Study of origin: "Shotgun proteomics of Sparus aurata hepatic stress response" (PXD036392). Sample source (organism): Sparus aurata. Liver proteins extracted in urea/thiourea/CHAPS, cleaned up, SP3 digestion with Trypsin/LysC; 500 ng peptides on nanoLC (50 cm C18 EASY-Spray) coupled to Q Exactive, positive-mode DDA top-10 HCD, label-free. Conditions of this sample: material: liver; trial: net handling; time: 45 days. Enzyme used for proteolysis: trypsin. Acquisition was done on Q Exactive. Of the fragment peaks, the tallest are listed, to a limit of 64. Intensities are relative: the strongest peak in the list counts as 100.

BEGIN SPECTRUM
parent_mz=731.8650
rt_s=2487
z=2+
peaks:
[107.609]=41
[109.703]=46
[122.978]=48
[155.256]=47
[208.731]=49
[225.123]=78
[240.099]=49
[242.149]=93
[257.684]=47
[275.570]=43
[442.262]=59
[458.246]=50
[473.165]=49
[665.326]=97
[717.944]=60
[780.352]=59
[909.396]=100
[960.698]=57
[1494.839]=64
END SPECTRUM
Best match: LQQAIEDC(cam)SSAIK
Assignment confidence: probable, 90%
Chemical formula: C60H103N17O23S
Calculated monoisotopic mass: 1461.7133 Da
Precursor mass error: +1.4 ppm
Intensity explained: 38%
Bond coverage: 4 of 12
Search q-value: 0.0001
Taxon: Sparus aurata
Residues whose order the peaks leave open: L1-Q2, Q3-I5, C8-K13
Peaks accounted for: y8 = 909.396; y6 = 665.326; b2 = 242.149; b2-NH3 = 225.123; y7 = 780.352